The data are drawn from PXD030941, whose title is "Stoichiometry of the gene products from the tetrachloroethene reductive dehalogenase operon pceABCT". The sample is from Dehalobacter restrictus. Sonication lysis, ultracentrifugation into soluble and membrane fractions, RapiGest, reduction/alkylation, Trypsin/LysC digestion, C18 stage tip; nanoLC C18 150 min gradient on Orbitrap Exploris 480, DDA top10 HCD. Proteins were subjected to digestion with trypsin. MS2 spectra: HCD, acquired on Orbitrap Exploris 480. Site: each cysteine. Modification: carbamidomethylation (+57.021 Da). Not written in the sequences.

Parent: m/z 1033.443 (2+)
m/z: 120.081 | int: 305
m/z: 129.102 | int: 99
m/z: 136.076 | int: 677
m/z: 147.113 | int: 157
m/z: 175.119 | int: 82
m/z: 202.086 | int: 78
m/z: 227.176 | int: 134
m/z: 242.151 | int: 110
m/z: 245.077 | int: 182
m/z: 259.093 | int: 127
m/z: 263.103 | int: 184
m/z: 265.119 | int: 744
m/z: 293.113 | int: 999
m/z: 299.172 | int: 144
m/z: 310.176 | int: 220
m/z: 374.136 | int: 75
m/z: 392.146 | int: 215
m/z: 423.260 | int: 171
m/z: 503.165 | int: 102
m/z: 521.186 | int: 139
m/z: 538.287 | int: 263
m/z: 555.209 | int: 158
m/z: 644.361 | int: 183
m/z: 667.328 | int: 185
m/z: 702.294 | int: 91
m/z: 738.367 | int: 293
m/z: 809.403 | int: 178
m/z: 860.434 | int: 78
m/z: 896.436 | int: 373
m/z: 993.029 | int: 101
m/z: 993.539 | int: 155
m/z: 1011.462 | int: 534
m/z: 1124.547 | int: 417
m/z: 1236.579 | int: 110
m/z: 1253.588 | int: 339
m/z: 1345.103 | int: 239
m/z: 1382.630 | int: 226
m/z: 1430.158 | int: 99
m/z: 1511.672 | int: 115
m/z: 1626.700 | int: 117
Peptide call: YEFDEEELDSAAEDLYK
How sure: almost certain, 99%
Modified residues: none
Formula: C91H128N18O37
Monoisotopic mass: 2064.8688 Da
Cleavages seen: 15 of 16
Measured neutral mass: 2064.871 Da
Order not shown by the fragments: Y1-E2
Fragment annotation:
b2+ 293.113
a2+ 265.119
imm(Y) 136.076
y9+ 1011.462
y10+ 1124.547
y8+ 896.436
y11+ 1253.588
imm(F) 120.081
y6+ 738.367
y4+ 538.287
y12+ 1382.630
y2+ 310.176
internal EFD 392.146
y5+ 667.328
internal FD 263.103
internal DE 245.077
y7+ 809.403
y3+ 423.260
b4+ 555.209
y1+ 147.113
internal EFDE 521.186
internal EE 259.093
y14+ 1626.700
y13+ 1511.672
internal DEEE 503.165
y1-H2O+ 129.102
internal EFD-H2O 374.136